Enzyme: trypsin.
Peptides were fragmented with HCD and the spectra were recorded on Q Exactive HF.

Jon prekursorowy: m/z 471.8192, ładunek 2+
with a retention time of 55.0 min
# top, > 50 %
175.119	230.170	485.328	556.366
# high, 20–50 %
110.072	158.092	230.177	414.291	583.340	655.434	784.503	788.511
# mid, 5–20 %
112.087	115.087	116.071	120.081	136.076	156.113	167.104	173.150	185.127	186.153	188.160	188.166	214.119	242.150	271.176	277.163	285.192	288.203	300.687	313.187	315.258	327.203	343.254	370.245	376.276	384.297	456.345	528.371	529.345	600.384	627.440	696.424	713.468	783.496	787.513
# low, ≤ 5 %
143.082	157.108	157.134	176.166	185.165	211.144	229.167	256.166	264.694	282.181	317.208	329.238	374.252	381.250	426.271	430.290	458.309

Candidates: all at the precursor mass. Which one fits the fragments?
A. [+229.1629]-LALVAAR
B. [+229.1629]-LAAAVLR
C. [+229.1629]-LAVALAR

Choice B ([+229.1629]-LAAAVLR). Matched b and y ions per candidate: 5 for A, 10 for B and 5 for C.

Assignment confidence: firm, 99%
Explained peaks:
m/z 556.366: b4
m/z 230.170: tag ion
m/z 175.119: y1
m/z 485.328: b3
m/z 655.434: b5
m/z 158.092: y1-NH3
m/z 414.291: b2
m/z 343.254: b1
m/z 600.384: y6
m/z 271.176: y2-NH3
m/z 315.258: a1
m/z 214.119: int. AAA
m/z 528.371: a4
m/z 313.187: int. AAAV
m/z 112.087: Imm-R-NH3
m/z 115.087: int. AA-CO
m/z 627.440: a5
m/z 529.345: y5
m/z 242.150: int. AAV
m/z 370.245: y3-NH3
m/z 288.203: y2
m/z 143.082: int. AA
m/z 458.309: y4
m/z 157.108: y1-H2O